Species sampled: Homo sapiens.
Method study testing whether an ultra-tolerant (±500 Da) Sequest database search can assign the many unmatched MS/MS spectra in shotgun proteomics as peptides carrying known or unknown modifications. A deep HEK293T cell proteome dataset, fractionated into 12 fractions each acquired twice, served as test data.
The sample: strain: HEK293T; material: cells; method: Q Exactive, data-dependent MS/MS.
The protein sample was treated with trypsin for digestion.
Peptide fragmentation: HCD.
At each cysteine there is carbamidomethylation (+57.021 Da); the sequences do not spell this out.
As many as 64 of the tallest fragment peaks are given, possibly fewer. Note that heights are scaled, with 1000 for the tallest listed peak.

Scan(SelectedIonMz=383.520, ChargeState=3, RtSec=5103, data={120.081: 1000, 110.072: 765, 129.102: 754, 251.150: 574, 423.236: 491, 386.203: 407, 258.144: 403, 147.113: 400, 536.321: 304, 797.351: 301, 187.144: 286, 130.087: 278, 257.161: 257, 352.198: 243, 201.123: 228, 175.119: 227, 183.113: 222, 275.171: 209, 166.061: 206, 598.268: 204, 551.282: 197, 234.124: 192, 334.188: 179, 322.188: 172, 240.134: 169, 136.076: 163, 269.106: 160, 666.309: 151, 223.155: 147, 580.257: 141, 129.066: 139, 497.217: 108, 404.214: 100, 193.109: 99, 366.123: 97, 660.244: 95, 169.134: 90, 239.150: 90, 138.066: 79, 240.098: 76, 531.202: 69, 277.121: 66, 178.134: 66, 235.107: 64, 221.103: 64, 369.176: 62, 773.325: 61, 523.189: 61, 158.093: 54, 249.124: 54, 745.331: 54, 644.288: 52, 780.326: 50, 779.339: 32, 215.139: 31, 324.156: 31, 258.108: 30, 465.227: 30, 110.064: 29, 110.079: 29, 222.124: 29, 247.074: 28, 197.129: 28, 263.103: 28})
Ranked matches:
1. TLHMDFEQK	confident
Modified residues: none | Intensity explained: 69% | Cleavages seen: 7 of 8 | Protein match: Centromere-associated protein E (CENPE, Q02224) | Location: 824-832 | Organism: Homo sapiens | Precursor neutral mass: 1147.538 Da | Residues the ladder does not order: T1-L2
Explained peaks:
110.072	imm. H
120.081	imm. F
129.102	y1-H2O
130.087	y1-NH3
147.113	y1
187.144	a2
197.129	b2-H2O
215.139	b2
223.155	LH-CO internal
235.107	DF-CO internal
240.098	EQ-H2O internal
247.074	MD internal
249.124	FE-CO internal
251.150	LH internal
257.161	y2-H2O
258.108	EQ internal
258.144	y2-NH3
263.103	DF internal
269.106	HM internal
275.171	y2
277.121	FE internal
334.188	b3-H2O
352.198	b3
386.203	y3-H2O
404.214	y3
465.227	b4-H2O
497.217	LHMD internal
523.189	MDFE internal
531.202	HMDF internal
551.282	y4
580.257	b5-H2O
598.268	b5
666.309	y5
745.331	b6
779.339	y6-H2O
780.326	y6-NH3
797.351	y6